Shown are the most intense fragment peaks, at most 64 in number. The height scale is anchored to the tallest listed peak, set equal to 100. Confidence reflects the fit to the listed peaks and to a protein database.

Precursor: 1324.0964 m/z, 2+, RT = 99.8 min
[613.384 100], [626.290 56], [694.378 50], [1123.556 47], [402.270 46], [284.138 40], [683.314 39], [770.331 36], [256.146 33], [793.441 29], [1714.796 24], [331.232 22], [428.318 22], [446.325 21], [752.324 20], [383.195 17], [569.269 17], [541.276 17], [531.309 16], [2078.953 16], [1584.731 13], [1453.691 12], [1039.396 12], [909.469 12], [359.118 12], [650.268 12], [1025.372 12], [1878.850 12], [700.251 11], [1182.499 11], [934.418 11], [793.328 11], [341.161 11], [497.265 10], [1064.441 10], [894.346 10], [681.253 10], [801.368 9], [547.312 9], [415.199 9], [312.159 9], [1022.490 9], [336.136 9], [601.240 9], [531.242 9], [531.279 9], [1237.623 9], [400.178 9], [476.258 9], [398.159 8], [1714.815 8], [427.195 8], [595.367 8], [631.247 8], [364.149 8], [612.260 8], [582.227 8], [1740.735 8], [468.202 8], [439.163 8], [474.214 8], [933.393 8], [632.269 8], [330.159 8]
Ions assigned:
331.232  y_3 +ALK
402.270  y_4 +A
531.309  y_5 +E
694.378  y_6 +Y
793.441  y_7 +V
1123.556  y_10 +TND
1714.796  y_15
2078.953  y_19
383.195  b_4
569.269  b_5 +W
626.290  b_6 +G
683.314  b_7 +G
770.331  b_8 +S
933.393  b_9 +Y
1064.441  b_10 +M
752.324  b_8-H2O
541.276  a_5
341.161  PWG internal
364.149  YEA internal
439.163  GSYM internal
Match: VADPWGGSYMMESLTNDVYEAALK
Confidence: near certain
Modified residues: none; Theoretical neutral mass: 2646.1982 Da; Precursor mass error: -7.5 ppm; Matched intensity: 46%; Backbone bonds with an ion: 13 of 23; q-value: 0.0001; Species: Rattus norvegicus; Neutral mass: 2646.178 Da; Residues the ladder does not order: V1-P4, M11-L14, T15-D17, A22-K24

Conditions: Sample source (organism): Rattus norvegicus. Recorded for this sample: strain: Sprague-Dawley; material: liver tissue. The proteins underwent trypsin digestion. Measured on impact II.